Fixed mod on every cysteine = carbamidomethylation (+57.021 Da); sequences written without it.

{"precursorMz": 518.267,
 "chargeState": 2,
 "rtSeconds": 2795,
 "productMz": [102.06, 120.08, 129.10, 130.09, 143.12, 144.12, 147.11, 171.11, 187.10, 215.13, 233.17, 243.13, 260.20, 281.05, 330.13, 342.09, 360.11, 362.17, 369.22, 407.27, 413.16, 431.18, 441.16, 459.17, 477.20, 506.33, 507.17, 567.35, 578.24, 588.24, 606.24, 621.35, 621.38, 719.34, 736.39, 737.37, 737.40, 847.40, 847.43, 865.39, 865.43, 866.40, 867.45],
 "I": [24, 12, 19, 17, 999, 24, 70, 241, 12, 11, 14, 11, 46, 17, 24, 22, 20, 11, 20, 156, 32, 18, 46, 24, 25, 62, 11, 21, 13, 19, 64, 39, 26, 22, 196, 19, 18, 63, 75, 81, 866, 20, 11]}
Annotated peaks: 147.11 (y1 +K), 260.20 (y2 +I), 407.27 (y3 +F), 506.33 (y4 +V), 621.35 (y5 +D), 736.39 (y6 +D), 865.43 (y7 +E), 171.11 (b2 +GI), 130.09 (y1-NH3), 847.43 (y7-H2O), 143.12 (a2), 243.13 (internal-IE), 330.13 (internal-DDV), 362.17 (internal-DVF), 459.17 (internal-EDDV), 477.20 (internal-DDVF), 102.06 (imm. E), 120.08 (imm. F), 144.12 (a2 13C)
Peptide call: GIEDDVFIK
Chance of being right: 0.99
Formula: C47H74N10O16
Theoretical neutral mass: 1034.5284 Da
Matched intensity: 83%
Bonds covered: 7 of 8
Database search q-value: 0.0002
Residues whose order the peaks leave open: G1-I2

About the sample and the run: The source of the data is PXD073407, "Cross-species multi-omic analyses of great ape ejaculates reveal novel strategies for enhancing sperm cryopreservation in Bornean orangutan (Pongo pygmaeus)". Organisms in this study: Pan troglodytes and Pongo pygmaeus. Sample conditions: material: seminal plasma. Enzyme used for proteolysis: trypsin. Data acquired on Orbitrap Fusion.